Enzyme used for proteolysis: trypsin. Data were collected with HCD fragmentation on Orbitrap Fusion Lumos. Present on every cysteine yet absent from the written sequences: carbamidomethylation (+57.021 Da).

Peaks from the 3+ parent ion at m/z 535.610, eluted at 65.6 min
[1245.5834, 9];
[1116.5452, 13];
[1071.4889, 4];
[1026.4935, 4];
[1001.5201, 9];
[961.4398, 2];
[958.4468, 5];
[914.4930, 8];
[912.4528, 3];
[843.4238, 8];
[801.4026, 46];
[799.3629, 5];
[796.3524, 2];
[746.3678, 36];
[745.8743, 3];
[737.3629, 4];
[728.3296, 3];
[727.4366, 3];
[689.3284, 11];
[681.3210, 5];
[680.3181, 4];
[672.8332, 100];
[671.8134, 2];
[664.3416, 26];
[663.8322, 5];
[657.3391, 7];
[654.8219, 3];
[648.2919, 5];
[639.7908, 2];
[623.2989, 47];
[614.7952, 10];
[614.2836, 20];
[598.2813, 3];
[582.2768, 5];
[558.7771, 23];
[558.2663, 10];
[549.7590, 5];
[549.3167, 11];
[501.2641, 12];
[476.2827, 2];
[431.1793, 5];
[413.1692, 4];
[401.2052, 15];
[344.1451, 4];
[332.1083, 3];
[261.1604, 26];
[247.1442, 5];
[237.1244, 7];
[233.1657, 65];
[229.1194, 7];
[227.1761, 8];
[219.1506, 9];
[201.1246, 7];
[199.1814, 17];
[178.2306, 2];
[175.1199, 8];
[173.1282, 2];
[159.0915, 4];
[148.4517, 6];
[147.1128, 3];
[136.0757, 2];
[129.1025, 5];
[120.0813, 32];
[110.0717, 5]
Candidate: LFVEDSIHDQFVR
ID confidence: 99%
Other candidates: none
Cleavages seen: 10 of 12
Measured neutral mass: 1603.808 Da
Residues whose order the peaks leave open: Q10-V12
Fragment ions:
| m/z | ion |
|---|---|
| 110.0717 | imm. H |
| 120.0813 | imm. F |
| 173.1282 | int SI-CO |
| 175.1199 | y1 |
| 201.1246 | int SI |
| 219.1506 | int FV-CO |
| 229.1194 | int VE |
| 233.1657 | a2 |
| 247.1442 | int FV |
| 261.1604 | b2 |
| 332.1083 | int EDS |
| 344.1451 | int VED |
| 401.2052 | y6^2+ |
| 431.1793 | int VEDS |
| 501.2641 | y8^2+ |
| 549.3167 | y4 |
| 558.7771 | y9^2+ |
| 623.2989 | y10^2+ |
| 663.8322 | y11-H2O^2+ |
| 664.3416 | y5 |
| 672.8332 | y11^2+ |
| 737.3629 | y12-H2O^2+ |
| 746.3678 | y12^2+ |
| 801.4026 | y6 |
| 914.4930 | y7 |
| 1001.5201 | y8 |
| 1116.5452 | y9 |
| 1245.5834 | y10 |
Looks chimeric with: LIVDHNIADYMTAK (3+), giving y1 147.1128, b2 227.1761, y6 728.3296, y7 799.3629, y8 912.4528, y9 1026.4935